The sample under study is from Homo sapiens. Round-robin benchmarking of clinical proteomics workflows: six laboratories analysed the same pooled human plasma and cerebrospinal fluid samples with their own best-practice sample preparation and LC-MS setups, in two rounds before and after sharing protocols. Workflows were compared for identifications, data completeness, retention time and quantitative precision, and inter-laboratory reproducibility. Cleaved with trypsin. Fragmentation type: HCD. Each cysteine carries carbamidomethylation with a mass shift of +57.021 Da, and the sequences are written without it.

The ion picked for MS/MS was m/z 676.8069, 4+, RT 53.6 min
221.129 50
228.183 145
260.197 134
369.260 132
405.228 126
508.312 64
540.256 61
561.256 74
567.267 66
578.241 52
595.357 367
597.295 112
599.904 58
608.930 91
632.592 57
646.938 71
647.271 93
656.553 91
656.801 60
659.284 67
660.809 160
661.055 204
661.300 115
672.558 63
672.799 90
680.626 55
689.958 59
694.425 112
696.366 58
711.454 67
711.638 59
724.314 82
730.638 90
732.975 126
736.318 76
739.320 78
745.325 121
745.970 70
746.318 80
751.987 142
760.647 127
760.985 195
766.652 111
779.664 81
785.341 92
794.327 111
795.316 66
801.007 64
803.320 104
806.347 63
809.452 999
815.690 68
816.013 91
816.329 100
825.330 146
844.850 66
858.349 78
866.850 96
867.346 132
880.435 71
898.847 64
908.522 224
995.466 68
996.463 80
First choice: LVRPEVDVM[+15.9949]CTAFHDNEETFLK plus a calcium ion in place of two protons (+37.947 Da), site not determined 0.90
From protein: Albumin (ALB, P02768) | Protein's organism: Homo sapiens | Observed mass: 2703.198 Da
Peak annotations: y2 at 260.197 | b3 at 369.260 | b7²⁺ at 405.228 | y4 at 508.312 | b5 at 595.357 | b15³⁺ at 608.930 | y15³⁺ at 632.592 | b16³⁺ at 646.938 | b16³⁺+i at 647.271 | y10²⁺ at 659.284 | precursor-CH4SO⁴⁺ at 660.809 | precursor-CH4SO⁴⁺+i at 661.055 | precursor-CH4SO⁴⁺+2i at 661.300 | precursor-NH3⁴⁺ at 672.558 | b17³⁺ at 689.958 | b6 at 694.425 | b18³⁺ at 732.975 | y12-H2O²⁺ at 736.318 | y12²⁺ at 745.325 | b19³⁺ at 766.652 | b7 at 809.452 | b20³⁺ at 815.690 | y13-H2O²⁺ at 816.329 | y13²⁺ at 825.330 | y14-CH4SO²⁺ at 866.850 | y14-CH4SO²⁺+i at 867.346 | y7 at 880.435 | y14²⁺ at 898.847 | b8 at 908.522